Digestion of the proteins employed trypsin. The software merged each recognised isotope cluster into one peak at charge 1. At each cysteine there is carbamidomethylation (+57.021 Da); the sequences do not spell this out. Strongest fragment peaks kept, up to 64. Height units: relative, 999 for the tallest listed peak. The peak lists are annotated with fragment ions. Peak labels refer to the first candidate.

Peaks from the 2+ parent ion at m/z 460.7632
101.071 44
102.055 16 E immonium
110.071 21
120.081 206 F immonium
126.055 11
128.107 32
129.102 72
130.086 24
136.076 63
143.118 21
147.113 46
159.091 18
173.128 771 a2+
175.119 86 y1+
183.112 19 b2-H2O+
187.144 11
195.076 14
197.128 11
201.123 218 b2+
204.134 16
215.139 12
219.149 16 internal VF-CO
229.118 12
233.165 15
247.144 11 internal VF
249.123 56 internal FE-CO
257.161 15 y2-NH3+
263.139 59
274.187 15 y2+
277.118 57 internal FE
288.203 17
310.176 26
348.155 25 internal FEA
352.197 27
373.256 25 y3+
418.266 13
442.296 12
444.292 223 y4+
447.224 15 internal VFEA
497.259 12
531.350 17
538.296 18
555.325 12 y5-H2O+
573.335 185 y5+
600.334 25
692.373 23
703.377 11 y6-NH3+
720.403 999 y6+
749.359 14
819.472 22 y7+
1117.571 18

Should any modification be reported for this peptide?
No modification to report.

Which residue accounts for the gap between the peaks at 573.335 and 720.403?
The residue matching the gap of 147.068 is phenylalanine (F), residue mass 147.068.

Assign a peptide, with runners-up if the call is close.
TVFEAVVR 99%

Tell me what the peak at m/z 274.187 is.
m/z 274.187 is labelled y2+, which refers to the last 2 residues (VR), charge 1+.

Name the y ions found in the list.
y1, y2, y3, y4, y5, y6 and y7.

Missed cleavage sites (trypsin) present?
Zero.